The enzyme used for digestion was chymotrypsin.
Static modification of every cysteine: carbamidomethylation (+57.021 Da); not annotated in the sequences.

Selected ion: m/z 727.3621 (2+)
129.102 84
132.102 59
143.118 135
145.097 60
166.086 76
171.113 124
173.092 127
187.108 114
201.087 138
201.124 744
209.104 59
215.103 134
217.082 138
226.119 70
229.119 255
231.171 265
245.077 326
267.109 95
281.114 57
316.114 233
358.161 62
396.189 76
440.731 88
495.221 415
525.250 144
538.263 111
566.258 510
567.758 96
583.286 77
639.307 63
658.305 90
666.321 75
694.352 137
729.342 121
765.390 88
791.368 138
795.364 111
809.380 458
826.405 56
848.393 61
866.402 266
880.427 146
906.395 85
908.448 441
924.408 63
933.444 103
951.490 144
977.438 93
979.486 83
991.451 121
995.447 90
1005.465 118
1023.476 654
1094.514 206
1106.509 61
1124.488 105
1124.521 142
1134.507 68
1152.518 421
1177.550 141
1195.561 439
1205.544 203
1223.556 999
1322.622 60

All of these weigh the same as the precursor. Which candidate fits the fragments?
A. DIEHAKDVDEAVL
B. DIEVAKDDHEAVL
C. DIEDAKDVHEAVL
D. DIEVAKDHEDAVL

Best fit: A
Matched b and y ion counts: 13 for A, 8 for B, 8 for C and 8 for D.

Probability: 99%
Fragment assignments: 132.102 -> y(1), 143.118 -> int AV-CO, 171.113 -> int AV, 173.092 -> int EA-CO, 187.108 -> int DV-CO, 201.087 -> int EA, 201.124 -> a(2), 209.104 -> int HA, 215.103 -> int DV, 217.082 -> int DE-CO, 229.119 -> b(2), 231.171 -> y(2), 245.077 -> int DE, 267.109 -> int EH, 316.114 -> int DEA, 358.161 -> b(3), 396.189 -> b(7)-H2O 2+, 495.221 -> b(4), 538.263 -> a(5), 566.258 -> b(5), 567.758 -> b(10)-H2O 2+, 694.352 -> b(6), 791.368 -> b(7)-H2O, 809.380 -> b(7), 908.448 -> b(8), 1005.465 -> b(9)-H2O, 1023.476 -> b(9), 1124.521 -> a(10), 1134.507 -> b(10)-H2O, 1152.518 -> b(10), 1195.561 -> a(11), 1205.544 -> b(11)-H2O, 1223.556 -> b(11), 1322.622 -> b(12)